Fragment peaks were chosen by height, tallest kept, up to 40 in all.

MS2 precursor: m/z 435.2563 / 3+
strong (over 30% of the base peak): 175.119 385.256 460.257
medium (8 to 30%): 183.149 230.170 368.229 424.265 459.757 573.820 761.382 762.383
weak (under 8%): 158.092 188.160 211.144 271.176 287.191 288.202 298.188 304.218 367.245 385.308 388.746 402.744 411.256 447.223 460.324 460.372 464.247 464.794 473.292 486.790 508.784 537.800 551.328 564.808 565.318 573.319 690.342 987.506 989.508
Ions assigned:
| m/z | ion |
|---|---|
| 175.12 | y1 +R |
| 288.20 | y2 +I |
| 385.26 | y3 +P |
| 287.19 | b1 +(+229.16)-G |
| 447.22 | b2 +C(+57.02) |
| 402.74 | b3^2 +K(+229.16) |
| 460.26 | b4^2 +D |
| 508.78 | b5^2 +P |
| 158.09 | y1-NH3 |
| 271.18 | y2-NH3 |
| 367.25 | y3-H2O |
| 368.23 | y3-NH3 |
| 183.15 | PI-CO internal |
| 211.14 | PI internal |
| 473.29 | K(+229.16)D internal |
| 230.17 | tag ion |
Assignment: (+229.16)-GC(+57.02)K(+229.16)DPIR
Estimated probability: 0.99
Mods: a TMT 6/10/11-plex tag on the N-terminus, carbamidomethylation on C2 and a TMT 6/10/11-plex tag on K3
Formula: C50[13C]8H100N14[15N]2O15S
Bonds covered: 6 of 6
Residues the ladder does not order: none

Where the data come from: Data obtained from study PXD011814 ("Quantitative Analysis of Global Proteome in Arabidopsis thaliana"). The origin of the sample is Arabidopsis thaliana. Quantitative proteomics of Arabidopsis thaliana seedlings comparing the gr1 mutant with wild type. Samples were TMT 6-plex labelled, pooled and fractionated by high pH reverse-phase HPLC, so each run is one fraction of the mixed sample. Experimental condition: material: seedling. Digest: trypsin. MS instrument: Q Exactive | fragmentation: HCD.